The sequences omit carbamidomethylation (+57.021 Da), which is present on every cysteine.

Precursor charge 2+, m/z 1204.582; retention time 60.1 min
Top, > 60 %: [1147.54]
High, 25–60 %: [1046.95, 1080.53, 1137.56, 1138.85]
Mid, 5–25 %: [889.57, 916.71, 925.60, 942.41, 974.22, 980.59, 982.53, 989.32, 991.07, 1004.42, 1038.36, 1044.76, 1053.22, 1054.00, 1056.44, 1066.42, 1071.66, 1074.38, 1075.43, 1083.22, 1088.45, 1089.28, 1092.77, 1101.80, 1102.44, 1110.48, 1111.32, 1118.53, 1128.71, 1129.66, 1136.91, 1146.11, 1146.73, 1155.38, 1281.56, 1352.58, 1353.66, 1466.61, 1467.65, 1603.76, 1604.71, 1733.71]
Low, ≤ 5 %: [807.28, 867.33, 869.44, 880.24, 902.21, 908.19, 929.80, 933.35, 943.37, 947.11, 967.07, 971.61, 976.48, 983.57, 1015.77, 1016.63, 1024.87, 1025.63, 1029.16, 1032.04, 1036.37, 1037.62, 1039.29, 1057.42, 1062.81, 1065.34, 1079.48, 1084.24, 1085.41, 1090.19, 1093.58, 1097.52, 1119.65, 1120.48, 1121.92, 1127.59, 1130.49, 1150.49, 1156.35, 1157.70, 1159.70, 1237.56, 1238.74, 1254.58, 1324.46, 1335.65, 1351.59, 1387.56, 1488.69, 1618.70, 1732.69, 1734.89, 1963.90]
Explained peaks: {"y20^2+": 1147.54, "y19^2+": 1083.22, "y10-NH3 or b19^2+": 1110.48, "b13": 1466.61, "y9-H2O": 1038.36, "b12": 1352.58, "b20^2+": 1146.11, "b14": 1603.76, "b9": 1004.42, "b11": 1281.56, "b12 iso1": 1353.66, "b10": 1118.53, "b14 iso1": 1604.71, "b13 iso1": 1467.65, "y9": 1056.44, "y8": 942.41, "y9-H2O iso1": 1039.29, "y9 iso1": 1057.42, "b15": 1732.69, "b10 iso1": 1119.65, "y10": 1127.59, "a9": 976.48, "b12-NH3": 1335.65, "b17": 1963.90, "y12-NH3": 1387.56}
Top candidate: DKPRGFGFVNYANHECAQKAV (0.99)
Mods: only the fixed ones
Molecular formula: C106H158N32O31S
Explained intensity: 32%
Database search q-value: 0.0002
Source protein: Polyadenylate-binding protein, cytoplasmic and nuclear (pab1, P31209)
Residues: 298-318
Organism: Schizosaccharomyces pombe
Precursor neutral mass: 2407.149 Da
Residues whose order the peaks leave open: P3-V9, C16-A17, Q18-A20

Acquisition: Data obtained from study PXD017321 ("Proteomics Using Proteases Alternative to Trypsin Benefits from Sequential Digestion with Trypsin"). Sample from Schizosaccharomyces pombe OY26. Recorded for this sample: strain: oy26; material: whole cell lysate; extract: in-gel digest with AspN. The protein sample was treated with Asp-N for digestion. Setup: LTQ Orbitrap Elite, CID. Fragment tolerance: 0.5 m/z.